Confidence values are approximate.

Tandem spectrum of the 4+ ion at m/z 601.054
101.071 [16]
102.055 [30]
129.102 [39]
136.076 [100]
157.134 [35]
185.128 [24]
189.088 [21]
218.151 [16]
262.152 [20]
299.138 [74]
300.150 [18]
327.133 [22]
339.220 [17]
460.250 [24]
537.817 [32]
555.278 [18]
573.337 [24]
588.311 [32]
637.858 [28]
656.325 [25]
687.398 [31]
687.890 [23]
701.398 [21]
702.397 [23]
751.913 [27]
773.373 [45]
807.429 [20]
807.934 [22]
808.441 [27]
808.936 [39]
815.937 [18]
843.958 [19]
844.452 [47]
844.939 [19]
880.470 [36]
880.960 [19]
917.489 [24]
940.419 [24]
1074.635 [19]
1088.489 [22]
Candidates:
1) YYESVEQEVEAPKGDFKAIAK 0.99
PTMs: none
Molecular formula: C109H165N25O36
Monoisotopic mass: 2400.1849 Da
Matched intensity: 61%
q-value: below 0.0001
From protein: Uncharacterized protein (Amuc_1704, B2UMG6)
Taxon: Akkermansia muciniphila
Annotation: 101.07: imm(Q), 102.06: imm(E), 129.10: y_1-H2O, 136.08: imm(Y), 157.13: internal-AI-CO, 185.13: internal-AI, 218.15: y_2, 299.14: a_2, 327.13: b_2, 339.22: y_6²⁺, 537.82: y_10²⁺, 573.34: y_11²⁺, 637.86: y_12²⁺, 687.40: y_13²⁺, 751.91: y_14²⁺, 807.43: y_15-NH3²⁺, 807.93: y_15-NH3²⁺ 13C, 808.44: y_15-NH3²⁺ 13C2, 808.94: y_15-NH3²⁺ 13C3, 815.94: y_15²⁺, 880.47: y_16²⁺, 1074.64: y_10

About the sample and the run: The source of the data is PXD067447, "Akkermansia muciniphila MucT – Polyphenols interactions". Source organism: Akkermansia muciniphila ATCC BAA-835. The study examines how the gut bacterium Akkermansia muciniphila MucT adapts at the proteome level to dietary proanthocyanidins, with attention to iron acquisition and xenosiderophore uptake. Cultures were grown in basal medium with cranberry PACs, grape skin PACs, urolithin A or a vehicle control, in triplicate, and harvested after 12 and 21 hours. Sample conditions: strain: MucT (ATCC BAA-835); material: cells; medium: basal medium; treatment: vehicle control; time: 21 h. Protein cleavage by trypsin. Fragmentation by HCD; spectra measured on Orbitrap Exploris 480.